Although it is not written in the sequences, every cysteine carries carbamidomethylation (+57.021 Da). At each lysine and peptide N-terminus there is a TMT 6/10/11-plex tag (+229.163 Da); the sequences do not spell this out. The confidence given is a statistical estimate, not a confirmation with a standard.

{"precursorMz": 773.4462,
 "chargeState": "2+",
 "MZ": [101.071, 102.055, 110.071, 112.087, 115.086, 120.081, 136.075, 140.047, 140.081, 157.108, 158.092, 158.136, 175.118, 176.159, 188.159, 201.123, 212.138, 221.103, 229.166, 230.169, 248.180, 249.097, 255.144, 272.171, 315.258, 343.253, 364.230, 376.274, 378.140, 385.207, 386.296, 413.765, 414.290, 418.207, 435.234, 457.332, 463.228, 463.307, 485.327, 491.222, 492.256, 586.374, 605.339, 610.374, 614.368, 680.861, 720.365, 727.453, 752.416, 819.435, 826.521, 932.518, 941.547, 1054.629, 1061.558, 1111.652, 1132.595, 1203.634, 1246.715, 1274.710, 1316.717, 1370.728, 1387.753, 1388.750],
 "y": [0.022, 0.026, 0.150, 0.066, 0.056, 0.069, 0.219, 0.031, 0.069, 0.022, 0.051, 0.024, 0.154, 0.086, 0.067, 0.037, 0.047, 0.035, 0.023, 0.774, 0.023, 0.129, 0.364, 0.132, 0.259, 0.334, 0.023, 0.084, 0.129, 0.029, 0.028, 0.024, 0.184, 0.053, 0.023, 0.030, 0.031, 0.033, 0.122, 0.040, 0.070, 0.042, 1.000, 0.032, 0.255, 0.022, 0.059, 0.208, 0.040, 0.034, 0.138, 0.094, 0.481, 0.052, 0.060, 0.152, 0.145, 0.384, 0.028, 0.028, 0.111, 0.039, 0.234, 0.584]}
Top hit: IAAELVDLGYPR
Assignment confidence: secure, 99%
Chemical formula: C68[13C]4H117N16[15N]O20
Theoretical neutral mass: 1544.8765 Da
Species: Nematostella vectensis
Stretches of unproven order: none
Fragment ions:
102.06 imm E
112.09 imm R-NH3
136.08 imm Y
157.11 y1-H2O
158.09 y1-NH3
175.12 y1
230.17 whole tag
255.14 y2-NH3
272.17 y2
315.26 a1
343.25 b1
385.21 internal AAEL
386.30 a2
414.29 b2
418.21 y3-NH3
435.23 y3
457.33 a3
485.33 b3
492.26 y4
586.37 a4
605.34 y5
614.37 b4
720.37 y6
727.45 b5
819.44 y7
826.52 b6
932.52 y8
941.55 b7
1054.63 b8
1061.56 y9
1111.65 b9
1132.60 y10
1203.63 y11
1246.72 a10
1274.71 b10

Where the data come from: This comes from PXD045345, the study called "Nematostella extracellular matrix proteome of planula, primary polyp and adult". Organism(s): Nematostella vectensis. Experimental condition: material: decellularized mesoglea (extracellular matrix). The proteins had been digested by trypsin. The instrument used was Q Exactive.